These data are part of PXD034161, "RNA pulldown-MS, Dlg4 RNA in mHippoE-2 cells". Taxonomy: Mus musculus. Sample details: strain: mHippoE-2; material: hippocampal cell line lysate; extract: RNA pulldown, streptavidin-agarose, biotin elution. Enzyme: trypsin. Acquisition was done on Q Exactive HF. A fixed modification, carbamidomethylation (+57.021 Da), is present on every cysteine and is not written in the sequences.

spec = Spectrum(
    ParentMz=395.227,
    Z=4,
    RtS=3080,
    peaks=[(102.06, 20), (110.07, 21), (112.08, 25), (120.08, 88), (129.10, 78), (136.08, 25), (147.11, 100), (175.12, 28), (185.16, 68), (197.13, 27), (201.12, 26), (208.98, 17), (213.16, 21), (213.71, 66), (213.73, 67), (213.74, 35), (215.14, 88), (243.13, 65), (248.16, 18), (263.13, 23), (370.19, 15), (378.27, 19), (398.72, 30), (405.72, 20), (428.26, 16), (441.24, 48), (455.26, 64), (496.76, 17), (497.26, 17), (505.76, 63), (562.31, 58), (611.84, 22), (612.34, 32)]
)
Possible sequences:
  LELVLEAHRPICK | very high, 99%
Molecular formula: C70H120N20O19S | Calculated monoisotopic mass: 1576.8759 Da | Share of listed intensity explained: 49% | Bonds covered: 7 of 12 | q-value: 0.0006 | Protein match: Fos-related antigen 1 (Fosl1, P48755) | Position in protein: 161-173 | Protein's organism: Mus musculus | Measured neutral mass: 1576.879 Da
Peak identities:
147.11  y1
215.14  a2
129.10  y1-H2O
243.13  b2
505.76  y8^2+
562.31  y9^2+
441.24  y7^2+
612.34  y10^2+ isotope
611.84  y10^2+
110.07  Imm-H
102.06  Imm-E
405.72  y6^2+
497.26  y8-H2O^2+ isotope
496.76  y8-H2O^2+